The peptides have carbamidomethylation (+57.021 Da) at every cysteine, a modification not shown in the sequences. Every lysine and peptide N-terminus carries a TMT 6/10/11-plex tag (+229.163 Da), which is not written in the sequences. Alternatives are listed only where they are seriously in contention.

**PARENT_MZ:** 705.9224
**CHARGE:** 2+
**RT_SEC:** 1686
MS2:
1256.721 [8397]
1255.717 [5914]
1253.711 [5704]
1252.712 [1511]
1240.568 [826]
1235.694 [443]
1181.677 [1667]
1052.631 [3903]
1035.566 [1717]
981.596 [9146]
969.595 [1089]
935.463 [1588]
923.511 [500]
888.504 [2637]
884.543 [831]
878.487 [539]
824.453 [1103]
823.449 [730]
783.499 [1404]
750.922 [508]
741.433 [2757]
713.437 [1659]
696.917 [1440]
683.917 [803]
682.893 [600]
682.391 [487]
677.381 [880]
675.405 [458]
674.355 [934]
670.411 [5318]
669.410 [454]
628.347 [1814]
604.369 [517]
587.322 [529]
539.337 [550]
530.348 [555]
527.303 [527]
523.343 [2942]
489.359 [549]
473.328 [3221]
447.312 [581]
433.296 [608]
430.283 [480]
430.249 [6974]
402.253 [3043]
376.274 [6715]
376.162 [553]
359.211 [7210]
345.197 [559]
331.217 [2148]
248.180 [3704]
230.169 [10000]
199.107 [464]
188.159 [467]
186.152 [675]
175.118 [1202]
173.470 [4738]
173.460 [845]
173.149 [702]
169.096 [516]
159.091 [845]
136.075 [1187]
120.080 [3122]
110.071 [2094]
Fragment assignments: 120.08 F immonium; 169.10 int(AP); 199.11 int(PT); 230.17 cleaved tag; 331.22 a1; 359.21 b1; 376.27 y1; 402.25 a2; 430.25 b2; 523.34 y2; 527.30 b3; 628.35 b4; 670.41 y3; 696.92 precursor-H2O++; 713.44 a5; 741.43 b5; 783.50 y4; 884.54 y5; 888.50 b6; 981.60 y6; 1035.57 b7; 1052.63 y7
Call: EAPTIFFK
Chance of being right: 60%
Could also be: EAPTLFFK (35%)
Mass alone cannot separate the I and L versions.
Observed mass: 1409.830 Da

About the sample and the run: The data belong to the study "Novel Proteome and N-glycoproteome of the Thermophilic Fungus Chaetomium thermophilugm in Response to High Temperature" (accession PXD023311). Sample origin: Thermochaetoides thermophila. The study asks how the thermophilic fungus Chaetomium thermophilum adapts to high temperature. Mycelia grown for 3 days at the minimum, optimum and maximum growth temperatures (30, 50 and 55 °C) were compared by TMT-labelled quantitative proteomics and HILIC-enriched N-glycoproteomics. The sample: strain: CGMCC 3.17990; material: mycelium; medium: CCM medium; time: 3 days growth; temperature: 30, 50 and 55 °C mixed in one TMT set; fraction: 14. The digesting enzyme was trypsin. These are HCD spectra acquired on Q Exactive Plus.